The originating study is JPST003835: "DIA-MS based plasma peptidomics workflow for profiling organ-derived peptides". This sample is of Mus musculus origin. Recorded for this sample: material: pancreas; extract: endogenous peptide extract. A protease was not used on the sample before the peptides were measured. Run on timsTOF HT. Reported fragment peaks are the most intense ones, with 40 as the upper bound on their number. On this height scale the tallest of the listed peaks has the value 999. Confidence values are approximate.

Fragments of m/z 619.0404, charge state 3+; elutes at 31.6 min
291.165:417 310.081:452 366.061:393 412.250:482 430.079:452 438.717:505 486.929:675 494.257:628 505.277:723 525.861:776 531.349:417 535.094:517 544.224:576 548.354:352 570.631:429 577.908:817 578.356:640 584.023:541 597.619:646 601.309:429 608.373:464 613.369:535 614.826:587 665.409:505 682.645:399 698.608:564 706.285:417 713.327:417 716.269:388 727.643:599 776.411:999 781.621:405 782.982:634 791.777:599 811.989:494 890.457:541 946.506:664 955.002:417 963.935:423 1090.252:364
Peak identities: y3 +GKS = 291.165 | y8 = 776.411 | b15 2+ = 782.982 | y6-NH3 = 601.309 | y16-H2O 2+ = 811.989 | b10-H2O 2+ = 531.349 | prec-NH3 3+ = 613.369
Best candidate: TLRPGVKLTLSALVDGKS (tentative)
Neutral mass: 1854.099 Da